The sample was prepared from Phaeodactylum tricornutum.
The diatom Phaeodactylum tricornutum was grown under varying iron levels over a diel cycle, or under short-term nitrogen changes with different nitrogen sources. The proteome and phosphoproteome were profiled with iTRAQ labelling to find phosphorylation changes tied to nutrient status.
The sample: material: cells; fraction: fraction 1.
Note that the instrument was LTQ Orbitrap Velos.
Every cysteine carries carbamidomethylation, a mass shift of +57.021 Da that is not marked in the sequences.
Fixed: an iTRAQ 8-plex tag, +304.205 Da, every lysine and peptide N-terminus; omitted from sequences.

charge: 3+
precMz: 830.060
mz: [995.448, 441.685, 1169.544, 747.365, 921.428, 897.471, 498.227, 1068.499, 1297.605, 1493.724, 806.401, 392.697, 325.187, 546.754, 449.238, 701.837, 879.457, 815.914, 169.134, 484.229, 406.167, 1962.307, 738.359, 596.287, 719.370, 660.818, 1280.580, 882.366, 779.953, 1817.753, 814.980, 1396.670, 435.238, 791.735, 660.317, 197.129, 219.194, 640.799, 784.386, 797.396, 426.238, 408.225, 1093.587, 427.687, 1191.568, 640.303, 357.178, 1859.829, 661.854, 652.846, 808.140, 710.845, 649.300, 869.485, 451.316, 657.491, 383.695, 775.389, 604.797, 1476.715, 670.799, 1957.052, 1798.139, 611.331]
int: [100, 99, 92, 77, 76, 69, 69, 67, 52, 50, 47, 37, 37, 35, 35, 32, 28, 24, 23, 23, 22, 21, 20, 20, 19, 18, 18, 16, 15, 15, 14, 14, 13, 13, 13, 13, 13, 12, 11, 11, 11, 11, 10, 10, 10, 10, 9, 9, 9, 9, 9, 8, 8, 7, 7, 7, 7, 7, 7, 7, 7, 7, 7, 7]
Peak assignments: 169.134 is PV-CO internal, 197.129 is PV internal, 325.187 is PVQ internal, 357.178 is b(4)-H3PO4++, 392.697 is b(5)-H3PO4++, 406.167 is b(4)++, 426.238 is PVQT internal, 441.685 is b(5)++, 449.238 is b(6)-H3PO4++, 498.227 is b(6)++, 546.754 is b(7)++, 596.287 is b(8)++, 611.331 is b(9)-H3PO4++, 640.303 is y(11)-H2O++, 640.799 is y(11)-NH3++, 649.300 is y(11)++, 660.317 is b(9)++, 660.818 is b(9)++ iso1, 661.854 is b(10)-H3PO4++, 701.837 is b(10)-H2O++, 710.845 is b(10)++, 719.370 is y(6), 738.359 is y(13)-H2O++, 747.365 is y(13)++, 784.386 is b(11)++, 797.396 is prec-H3PO4+++, 806.401 is y(7), 882.366 is b(5), 897.471 is b(6)-H3PO4, 921.428 is y(8), 995.448 is b(6), 1068.499 is y(9), 1093.587 is b(8)-H3PO4, 1169.544 is y(10), 1191.568 is b(8), 1280.580 is y(11)-NH3, 1297.605 is y(11), 1396.670 is y(12), 1476.715 is y(13)-NH3, 1493.724 is y(13)
Possible identities:
1. S(+79.97)SHDALPVQTFDSSEQLSR | 55%
2. SS(+79.97)HDALPVQTFDSSEQLSR | 40%
Measured neutral mass: 2487.158 Da